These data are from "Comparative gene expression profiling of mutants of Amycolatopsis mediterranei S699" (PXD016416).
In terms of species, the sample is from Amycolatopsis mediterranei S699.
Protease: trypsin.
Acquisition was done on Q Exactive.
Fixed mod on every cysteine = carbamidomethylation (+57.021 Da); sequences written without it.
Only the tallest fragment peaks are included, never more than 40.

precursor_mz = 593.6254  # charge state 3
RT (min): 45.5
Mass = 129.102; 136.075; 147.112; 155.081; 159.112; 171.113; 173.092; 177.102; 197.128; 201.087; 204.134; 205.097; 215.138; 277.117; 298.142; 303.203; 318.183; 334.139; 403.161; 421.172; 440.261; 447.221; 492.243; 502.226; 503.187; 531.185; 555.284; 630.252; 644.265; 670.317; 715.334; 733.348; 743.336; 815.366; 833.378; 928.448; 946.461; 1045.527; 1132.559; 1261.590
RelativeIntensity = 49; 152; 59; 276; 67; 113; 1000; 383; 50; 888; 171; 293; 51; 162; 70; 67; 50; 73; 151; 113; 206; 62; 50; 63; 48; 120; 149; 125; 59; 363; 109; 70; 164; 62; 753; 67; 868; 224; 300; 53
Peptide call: AEIGFESVLYDDHVGK, secure
Mods: none
Theoretical neutral mass: 1777.8523 Da
Precursor mass error: +1.2 ppm
Share of listed intensity explained: 84%
Bonds covered: 12 of 15
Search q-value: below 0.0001
Protein's organism: Amycolatopsis mediterranei
Neutral mass: 1777.854 Da
Residues the ladder does not order: A1-E2, G4-E6
Ion assignments:
ion	m/z
y1-H2O	129.102
imm. Y	136.075
y1	147.112
internal IG	171.113
a2	173.092
internal GF-CO	177.102
b2	201.087
y2	204.134
internal GF	205.097
internal FE	277.117
y3	303.203
internal IGF	318.183
internal GFE	334.139
internal GFES	421.172
y4	440.261
internal EIGF	447.221
internal YDDH	531.185
y5	555.284
y6	670.317
y13++	733.348
y7-H2O	815.366
y7	833.378
y8-H2O	928.448
y8	946.461
y9	1045.527
y10	1132.559